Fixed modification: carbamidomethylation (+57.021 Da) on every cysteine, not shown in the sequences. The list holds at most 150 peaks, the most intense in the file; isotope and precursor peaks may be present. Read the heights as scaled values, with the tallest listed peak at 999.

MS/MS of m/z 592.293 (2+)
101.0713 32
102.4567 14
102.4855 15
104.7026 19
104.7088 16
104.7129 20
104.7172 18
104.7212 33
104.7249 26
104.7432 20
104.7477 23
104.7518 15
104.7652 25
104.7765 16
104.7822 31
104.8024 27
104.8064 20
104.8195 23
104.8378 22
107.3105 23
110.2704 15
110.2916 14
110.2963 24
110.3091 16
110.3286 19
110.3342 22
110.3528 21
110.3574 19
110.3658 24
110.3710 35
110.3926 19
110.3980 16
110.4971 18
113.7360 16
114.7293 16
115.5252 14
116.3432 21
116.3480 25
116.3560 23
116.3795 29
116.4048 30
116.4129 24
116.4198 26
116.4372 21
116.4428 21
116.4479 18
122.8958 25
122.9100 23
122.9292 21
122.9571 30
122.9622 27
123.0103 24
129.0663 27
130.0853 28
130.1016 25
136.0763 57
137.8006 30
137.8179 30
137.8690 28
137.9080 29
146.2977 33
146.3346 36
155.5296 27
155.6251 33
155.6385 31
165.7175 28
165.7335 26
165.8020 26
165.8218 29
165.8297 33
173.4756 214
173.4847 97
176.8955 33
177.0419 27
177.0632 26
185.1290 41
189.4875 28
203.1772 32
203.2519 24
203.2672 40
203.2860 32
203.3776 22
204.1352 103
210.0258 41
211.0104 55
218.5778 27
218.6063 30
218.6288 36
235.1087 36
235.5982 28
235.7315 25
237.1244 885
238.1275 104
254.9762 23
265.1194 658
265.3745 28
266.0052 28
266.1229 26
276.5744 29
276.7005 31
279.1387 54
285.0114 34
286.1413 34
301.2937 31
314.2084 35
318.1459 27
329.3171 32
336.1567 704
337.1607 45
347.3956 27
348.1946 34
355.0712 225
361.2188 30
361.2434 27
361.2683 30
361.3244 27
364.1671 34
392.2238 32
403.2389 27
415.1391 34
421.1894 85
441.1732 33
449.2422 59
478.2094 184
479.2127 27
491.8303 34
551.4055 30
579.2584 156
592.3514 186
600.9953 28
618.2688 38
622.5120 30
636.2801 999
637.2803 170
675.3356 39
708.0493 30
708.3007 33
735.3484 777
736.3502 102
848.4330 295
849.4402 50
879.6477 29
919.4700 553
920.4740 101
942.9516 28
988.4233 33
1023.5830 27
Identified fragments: 130.09 (y1-NH3), 136.08 (immonium Y), 185.13 (internal AL), 204.14 (y2), 235.11 (internal YA), 237.12 (a2), 238.13 (a2+i), 265.12 (b2), 266.12 (b2+i), 318.15 (b3-H2O), 336.16 (b3), 337.16 (b3+i), 348.19 (internal YAL), 364.17 (y3), 421.19 (y4), 449.24 (b4), 478.21 (y5), 479.21 (y5+i), 579.26 (y6), 618.27 (y7-H2O), 636.28 (y7), 637.28 (y7+i), 735.35 (y8), 736.35 (y8+i), 848.43 (y9), 849.44 (y9+i), 919.47 (y10), 920.47 (y10+i)
ID: TYALVGTGGCGK
Chance of being right: 99%
PTMs: only the fixed ones | Matched intensity: 63% | Backbone bonds with an ion: 9 of 11 | Protein's organism: Nitratidesulfovibrio vulgaris | Residues whose order the peaks leave open: T1-Y2, G11-K12

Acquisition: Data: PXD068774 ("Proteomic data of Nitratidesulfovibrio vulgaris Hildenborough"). In terms of species, the sample is from Nitratidesulfovibrio vulgaris str. Hildenborough. Protein digestion was performed with trypsin. Spectra were recorded on Orbitrap Fusion using HCD fragmentation.